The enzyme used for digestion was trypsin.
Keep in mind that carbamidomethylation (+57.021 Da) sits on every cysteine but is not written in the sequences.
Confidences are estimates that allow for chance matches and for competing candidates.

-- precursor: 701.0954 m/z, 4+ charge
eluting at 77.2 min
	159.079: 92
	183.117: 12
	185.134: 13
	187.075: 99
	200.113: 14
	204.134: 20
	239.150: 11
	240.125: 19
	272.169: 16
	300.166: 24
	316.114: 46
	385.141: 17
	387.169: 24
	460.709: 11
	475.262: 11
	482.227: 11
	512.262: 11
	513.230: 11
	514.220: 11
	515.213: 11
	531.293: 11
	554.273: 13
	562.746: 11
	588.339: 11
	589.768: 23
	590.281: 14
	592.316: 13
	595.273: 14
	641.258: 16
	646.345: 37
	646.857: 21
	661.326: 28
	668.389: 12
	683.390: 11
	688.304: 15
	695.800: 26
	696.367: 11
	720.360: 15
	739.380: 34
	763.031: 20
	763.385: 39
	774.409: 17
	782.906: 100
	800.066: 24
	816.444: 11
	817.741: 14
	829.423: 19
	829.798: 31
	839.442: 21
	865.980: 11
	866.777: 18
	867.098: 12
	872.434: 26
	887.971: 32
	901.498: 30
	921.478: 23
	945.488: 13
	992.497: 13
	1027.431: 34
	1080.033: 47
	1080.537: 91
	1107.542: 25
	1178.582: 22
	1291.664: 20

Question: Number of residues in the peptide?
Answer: It contains 27 residues.

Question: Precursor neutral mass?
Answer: Neutral mass = 4 × (m/z − 1.00728) = 2800.352 Da.

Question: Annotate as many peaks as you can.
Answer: 204.13 is y2; 475.26 is y4; 661.33 is y6; 774.41 is y7; 921.48 is y8; 1107.54 is y10; 554.27 is y10++; 1178.58 is y11; 1291.66 is y12; 739.38 is y14++; 782.91 is y15++; 839.44 is y16++; 887.97 is y17++; 592.32 is y17+++; 945.49 is y18++; 1080.03 is y21++; 720.36 is y21+++; 829.42 is y24+++; 872.43 is y25+++; 316.11 is b3; 515.21 is b5; 1027.43 is b10; 514.22 is b10++; 562.75 is b11++; 159.08 is a2; 595.27 is PGDDPL internal; 1080.54 is y21++ isotope

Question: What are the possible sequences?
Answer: DAEAQKPGDDPLSSVLADAFLADRDGK [firm]